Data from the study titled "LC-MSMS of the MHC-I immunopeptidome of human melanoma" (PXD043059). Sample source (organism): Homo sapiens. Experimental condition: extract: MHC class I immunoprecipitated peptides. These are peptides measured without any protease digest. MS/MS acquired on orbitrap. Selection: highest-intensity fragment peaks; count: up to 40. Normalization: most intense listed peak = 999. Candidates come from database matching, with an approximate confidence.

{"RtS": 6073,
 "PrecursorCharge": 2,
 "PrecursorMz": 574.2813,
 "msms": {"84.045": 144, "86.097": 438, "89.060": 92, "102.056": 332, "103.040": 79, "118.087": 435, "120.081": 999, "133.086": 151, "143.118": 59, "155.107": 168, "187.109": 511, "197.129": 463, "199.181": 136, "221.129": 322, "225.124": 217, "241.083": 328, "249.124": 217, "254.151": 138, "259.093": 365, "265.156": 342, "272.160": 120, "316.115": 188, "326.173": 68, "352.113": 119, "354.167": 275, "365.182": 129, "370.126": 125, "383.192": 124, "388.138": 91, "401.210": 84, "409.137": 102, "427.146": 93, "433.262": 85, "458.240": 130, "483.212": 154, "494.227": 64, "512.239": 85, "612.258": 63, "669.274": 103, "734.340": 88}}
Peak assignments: 118.09 [y1], 265.16 [y2], 225.12 [b2], 354.17 [b3], 483.21 [b4], 612.26 [b5], 669.27 [b6], 84.05 [a1], 197.13 [a2], 326.17 [a3], 221.13 [int. TF-CO], 241.08 [int. EE-H2O], 249.12 [int. TF], 254.15 [int. GIT-H2O], 259.09 [int. EE], 272.16 [int. GIT], 316.12 [int. EEG], 370.13 [int. EEE-H2O], 388.14 [int. EEE], 86.10 [immonium L/I], 102.06 [immonium E], 120.08 [immonium F]
Match: (-17.03)-QLEEEGITFV, probability 99%
Matched intensity: 72%; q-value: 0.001; From protein: SEC14-like protein 1 (SEC14L1, Q92503); Location: 169-178; Taxon: Homo sapiens; Order not fixed by the main ion series: Q1-L2, I7-T8